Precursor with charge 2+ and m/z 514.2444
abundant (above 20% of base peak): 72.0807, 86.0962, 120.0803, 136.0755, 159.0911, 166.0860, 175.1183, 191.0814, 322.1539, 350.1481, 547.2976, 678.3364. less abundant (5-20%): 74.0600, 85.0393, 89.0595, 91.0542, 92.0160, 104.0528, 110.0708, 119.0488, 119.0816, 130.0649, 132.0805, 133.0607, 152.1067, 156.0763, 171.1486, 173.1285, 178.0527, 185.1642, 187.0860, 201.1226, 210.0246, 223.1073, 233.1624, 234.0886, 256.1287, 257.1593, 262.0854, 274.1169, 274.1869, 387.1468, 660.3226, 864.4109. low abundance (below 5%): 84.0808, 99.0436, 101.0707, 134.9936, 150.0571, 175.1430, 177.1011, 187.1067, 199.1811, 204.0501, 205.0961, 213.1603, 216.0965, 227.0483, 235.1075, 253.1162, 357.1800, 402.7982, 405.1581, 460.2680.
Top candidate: YWMSWVR
Confidence: 99%
Not ruled out: none
Modified residues: none
Chemical formula: C50H66N12O10S
Monoisotopic mass: 1026.4746 Da
Error: -0.3 ppm
Share of listed intensity explained: 45%
Bond coverage: 6 of 6
Stretches of unproven order: none
Ions assigned: imm(Y) = 136.0755; y5 = 678.3364; a2 = 322.1539; imm(W) = 159.0911; y4 = 547.2976; imm(V) = 72.0807; y1 = 175.1183; b2 = 350.1481; imm(M) = 104.0528; y6 = 864.4109; y2 = 274.1869; y2-NH3 = 257.1593; internal-WMS-H2O = 387.1468; internal-SW = 274.1169; y5-H2O = 660.3226; internal-WMS = 405.1581; y3 = 460.2680

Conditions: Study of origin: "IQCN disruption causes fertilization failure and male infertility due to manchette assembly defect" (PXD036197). This sample is of Mus musculus origin. Recorded for this sample: strain: C57BL/6J; material: testis; time: 8 weeks of age; extract: calmodulin immunoprecipitation eluate. The protease here was trypsin. The peptides were measured on Q Exactive HF. Fragments with a clear isotope pattern were recalculated as singly charged ions.